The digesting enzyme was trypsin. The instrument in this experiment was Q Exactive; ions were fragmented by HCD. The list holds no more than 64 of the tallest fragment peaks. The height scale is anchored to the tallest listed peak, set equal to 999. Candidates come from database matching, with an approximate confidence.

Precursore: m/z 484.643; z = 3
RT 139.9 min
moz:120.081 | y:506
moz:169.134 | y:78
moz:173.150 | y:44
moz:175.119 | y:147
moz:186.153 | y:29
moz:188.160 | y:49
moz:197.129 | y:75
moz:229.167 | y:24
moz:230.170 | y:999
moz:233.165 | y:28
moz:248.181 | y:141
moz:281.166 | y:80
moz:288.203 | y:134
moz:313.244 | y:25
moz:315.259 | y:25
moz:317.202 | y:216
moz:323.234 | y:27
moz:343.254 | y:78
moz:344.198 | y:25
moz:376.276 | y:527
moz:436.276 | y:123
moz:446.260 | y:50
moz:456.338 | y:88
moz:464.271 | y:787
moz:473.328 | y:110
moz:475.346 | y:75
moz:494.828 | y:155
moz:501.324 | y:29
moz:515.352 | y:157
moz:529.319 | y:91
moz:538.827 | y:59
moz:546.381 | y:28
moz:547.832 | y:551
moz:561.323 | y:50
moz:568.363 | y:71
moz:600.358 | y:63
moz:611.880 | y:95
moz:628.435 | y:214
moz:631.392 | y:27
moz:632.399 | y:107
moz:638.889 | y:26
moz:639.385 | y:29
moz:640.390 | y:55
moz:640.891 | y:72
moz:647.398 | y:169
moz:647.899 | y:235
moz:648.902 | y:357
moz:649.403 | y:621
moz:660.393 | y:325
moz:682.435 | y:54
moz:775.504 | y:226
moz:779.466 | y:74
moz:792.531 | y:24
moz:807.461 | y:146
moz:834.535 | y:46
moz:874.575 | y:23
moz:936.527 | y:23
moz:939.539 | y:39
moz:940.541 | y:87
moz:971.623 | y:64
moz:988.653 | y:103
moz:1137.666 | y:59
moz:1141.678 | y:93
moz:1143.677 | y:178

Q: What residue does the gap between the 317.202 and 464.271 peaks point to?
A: A residue mass of 147.068, that of phenylalanine (F), matches the observed gap of 147.069.

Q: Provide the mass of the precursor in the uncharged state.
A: With 1.00728 as the proton mass, (m/z − 1.00728) × 3 = 1450.907 Da.

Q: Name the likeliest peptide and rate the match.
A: [TMT6plex]-SFPVFLRK[TMT6plex] 0.99

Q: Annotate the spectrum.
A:
* 120.081 = immonium F
* 169.134 = internal-PV-CO
* 197.129 = internal-PV
* 230.170 = tag ion
* 317.202 = b1
* 323.234 = y3++
* 344.198 = internal-FPV
* 376.276 = y1
* 436.276 = a2
* 446.260 = b2-H2O
* 464.271 = b2
* 494.828 = y6++
* 515.352 = y2-NH3
* 538.827 = b7++
* 561.323 = b3
* 568.363 = y7++
* 628.435 = y3-NH3
* 632.399 = a4
* 660.393 = b4
* 775.504 = y4-NH3
* 779.466 = a5
* 792.531 = y4
* 807.461 = b5
* 874.575 = y5-NH3
* 971.623 = y6-NH3
* 988.653 = y6